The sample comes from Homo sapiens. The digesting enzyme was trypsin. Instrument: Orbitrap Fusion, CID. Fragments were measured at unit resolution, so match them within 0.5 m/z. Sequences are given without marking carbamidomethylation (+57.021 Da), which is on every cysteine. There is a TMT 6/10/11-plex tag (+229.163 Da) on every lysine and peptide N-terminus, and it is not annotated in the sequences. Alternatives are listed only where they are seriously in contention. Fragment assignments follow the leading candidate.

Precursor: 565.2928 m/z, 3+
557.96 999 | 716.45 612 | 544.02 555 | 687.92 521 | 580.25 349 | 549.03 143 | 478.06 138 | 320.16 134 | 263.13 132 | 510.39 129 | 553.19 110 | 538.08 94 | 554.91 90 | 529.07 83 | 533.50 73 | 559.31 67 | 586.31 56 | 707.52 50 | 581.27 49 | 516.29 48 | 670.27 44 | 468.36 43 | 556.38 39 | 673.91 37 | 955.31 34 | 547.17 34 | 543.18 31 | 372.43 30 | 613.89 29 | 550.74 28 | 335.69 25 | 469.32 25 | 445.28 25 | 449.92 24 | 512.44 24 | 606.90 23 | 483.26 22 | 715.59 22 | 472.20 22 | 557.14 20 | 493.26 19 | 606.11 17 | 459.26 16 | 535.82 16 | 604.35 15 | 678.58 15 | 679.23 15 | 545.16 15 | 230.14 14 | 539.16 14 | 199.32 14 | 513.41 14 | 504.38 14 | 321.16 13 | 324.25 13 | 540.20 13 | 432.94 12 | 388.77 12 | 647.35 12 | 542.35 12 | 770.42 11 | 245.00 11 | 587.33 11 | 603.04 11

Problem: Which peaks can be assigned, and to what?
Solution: 263.13: y2, 320.16: y3, 335.69: b4 2+, 468.36: b2, 478.06: b9 3+, 483.26: y4, 510.39: b10 3+, 549.03: b6-H2O 2+, 557.96: b6 2+, 580.25: y5, 581.27: y5 isotope, 613.89: y9 2+, 670.27: b4, 687.92: b8 2+, 707.52: b9-H2O 2+, 716.45: b9 2+

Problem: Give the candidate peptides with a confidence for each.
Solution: THSDSKPYGPM[Oxidation]
Posterior probability: 0.90
Other candidates: THSDSKPYGP[Oxidation]M (0.10)

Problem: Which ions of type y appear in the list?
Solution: y2, y3, y4, y5 and y9.

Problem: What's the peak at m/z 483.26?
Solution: m/z 483.26 is y4: the last 4 residues (YGPM), charge 1+.

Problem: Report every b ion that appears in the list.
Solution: b2, b4, b6, b8, b9 and b10.

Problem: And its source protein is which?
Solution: Neutral alpha-glucosidase AB (GANAB, Q14697), residues 232 to 242.